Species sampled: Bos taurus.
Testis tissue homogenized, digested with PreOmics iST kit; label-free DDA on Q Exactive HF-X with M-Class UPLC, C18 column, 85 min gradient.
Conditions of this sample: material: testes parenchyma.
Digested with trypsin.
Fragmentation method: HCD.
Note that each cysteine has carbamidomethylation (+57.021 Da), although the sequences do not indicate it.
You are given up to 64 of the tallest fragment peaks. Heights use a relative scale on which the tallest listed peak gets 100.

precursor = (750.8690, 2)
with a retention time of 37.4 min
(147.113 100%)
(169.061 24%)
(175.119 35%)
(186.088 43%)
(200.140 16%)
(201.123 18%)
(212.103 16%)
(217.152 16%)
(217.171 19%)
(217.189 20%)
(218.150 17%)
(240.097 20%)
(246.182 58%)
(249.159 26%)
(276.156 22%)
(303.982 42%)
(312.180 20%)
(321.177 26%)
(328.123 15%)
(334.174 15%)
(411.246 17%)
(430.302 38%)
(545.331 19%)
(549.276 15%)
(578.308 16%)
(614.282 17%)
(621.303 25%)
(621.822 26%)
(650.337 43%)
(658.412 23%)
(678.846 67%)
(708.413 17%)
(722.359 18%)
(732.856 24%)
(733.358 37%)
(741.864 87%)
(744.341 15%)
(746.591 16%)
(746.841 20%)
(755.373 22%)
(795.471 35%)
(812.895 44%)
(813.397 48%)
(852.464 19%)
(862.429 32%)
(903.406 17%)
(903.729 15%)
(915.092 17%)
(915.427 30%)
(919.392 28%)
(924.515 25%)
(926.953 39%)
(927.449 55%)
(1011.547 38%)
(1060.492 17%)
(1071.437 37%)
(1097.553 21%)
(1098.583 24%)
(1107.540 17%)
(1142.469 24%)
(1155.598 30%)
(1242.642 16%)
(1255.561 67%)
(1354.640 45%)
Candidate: GSGGSGSSEHLDALVK (confidence 99%)
Molecular formula: C61H101N19O25 | Monoisotopic mass: 1499.7216 Da | Mass error: +1.2 ppm | Bond coverage: 15 of 15 | Organism: Bos taurus | Order taken from the database: none
Fragment ions:
  147.113 y1
  246.182 y2
  328.123 b5-H2O
  430.302 y4
  545.331 y5
  578.308 y11++
  621.822 y12++
  650.337 y13++
  658.412 y6
  678.846 y14++
  722.359 y15++
  741.864 precursor-H2O++
  795.471 y7
  924.515 y8
  1011.547 y9
  1071.437 b12
  1098.583 y10
  1142.469 b13
  1155.598 y11
  1242.642 y12
  1255.561 b14
  1354.640 b15